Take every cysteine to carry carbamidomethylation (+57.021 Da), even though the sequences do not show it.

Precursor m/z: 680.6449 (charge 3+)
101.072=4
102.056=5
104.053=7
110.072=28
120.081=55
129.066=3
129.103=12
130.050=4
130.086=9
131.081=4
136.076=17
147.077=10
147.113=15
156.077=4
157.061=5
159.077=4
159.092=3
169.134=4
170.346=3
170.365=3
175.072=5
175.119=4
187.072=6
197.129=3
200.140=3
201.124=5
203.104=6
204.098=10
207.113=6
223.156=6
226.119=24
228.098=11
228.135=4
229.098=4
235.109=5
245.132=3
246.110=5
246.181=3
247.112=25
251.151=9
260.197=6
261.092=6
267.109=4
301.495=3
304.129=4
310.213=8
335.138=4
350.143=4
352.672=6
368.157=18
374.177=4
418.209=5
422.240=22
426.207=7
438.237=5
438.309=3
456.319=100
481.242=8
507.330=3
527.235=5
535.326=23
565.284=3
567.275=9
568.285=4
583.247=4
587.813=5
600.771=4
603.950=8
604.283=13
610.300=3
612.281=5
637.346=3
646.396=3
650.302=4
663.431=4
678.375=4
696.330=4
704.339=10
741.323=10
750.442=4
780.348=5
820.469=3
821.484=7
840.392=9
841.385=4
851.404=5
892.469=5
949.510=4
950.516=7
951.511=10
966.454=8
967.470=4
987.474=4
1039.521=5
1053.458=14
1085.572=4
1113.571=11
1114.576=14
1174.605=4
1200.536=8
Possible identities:
1. TEHLMEVFSDFHESGFK (confident)
Mods: none | Molecular formula: C92H130N22O29S | Calculated monoisotopic mass: 2038.9095 Da | Precursor mass error: +1.7 ppm | Bond coverage: 12 of 16 | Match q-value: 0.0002 | Protein: R3H domain and coiled-coil containing 1 (R3HCC1, A0A8V0ZIZ7) | Taxon: Gallus gallus | Precursor neutral mass: 2038.913 Da
Assignments: imm(E) (102.06) | imm(M) (104.05) | imm(H) (110.07) | imm(F) (120.08) | y1-H2O+ (129.10) | y1-NH3+ (130.09) | y1+ (147.11) | a2+ (203.10) | b3-H2O+ (350.14) | y6++ (352.67) | b3+ (368.16) | int. LME (374.18) | y7++ (426.21) | y4+ (438.24) | b4+ (481.24) | y9++ (527.24) | y5+ (567.28) | y10++ (600.77) | y15+++ (603.95) | y15+++ iso1 (604.28) | b5+ (612.28) | y11++ (650.30) | y6+ (704.34) | b6+ (741.32) | y13++ (780.35) | b7+ (840.39) | y7+ (851.40) | b8+ (987.47) | y9+ (1053.46) | y10+ (1200.54)

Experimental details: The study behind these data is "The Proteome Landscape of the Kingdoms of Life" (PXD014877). Sample conditions: organism: Gallus gallus; fraction: high-pH fraction 7. Peptides were produced with trypsin as the protease. The fragmentation method was HCD, and the measurements were made on Q Exactive.